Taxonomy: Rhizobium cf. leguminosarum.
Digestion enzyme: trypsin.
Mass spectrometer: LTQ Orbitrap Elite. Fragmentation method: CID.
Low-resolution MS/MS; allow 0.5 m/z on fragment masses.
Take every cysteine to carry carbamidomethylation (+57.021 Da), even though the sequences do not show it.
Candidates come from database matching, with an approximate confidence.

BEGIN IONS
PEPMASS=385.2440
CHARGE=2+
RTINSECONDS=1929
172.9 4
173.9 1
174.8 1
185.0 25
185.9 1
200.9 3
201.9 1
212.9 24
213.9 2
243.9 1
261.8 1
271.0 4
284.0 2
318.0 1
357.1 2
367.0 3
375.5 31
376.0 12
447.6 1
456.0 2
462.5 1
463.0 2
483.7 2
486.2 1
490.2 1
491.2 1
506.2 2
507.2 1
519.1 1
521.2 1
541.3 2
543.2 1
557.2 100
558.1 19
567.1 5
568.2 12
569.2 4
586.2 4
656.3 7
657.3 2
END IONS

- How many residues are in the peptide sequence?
  Residues: 7.

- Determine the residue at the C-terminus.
  K, lysine.

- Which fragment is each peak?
  557.2 (y5); 185.0 (a2); 212.9 (b2); 558.1 (y5 isotope); 376.0 (precursor-H2O++); 656.3 (y6); 284.0 (b3); 657.3 (y6 isotope)

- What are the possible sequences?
  IVAELPK, probable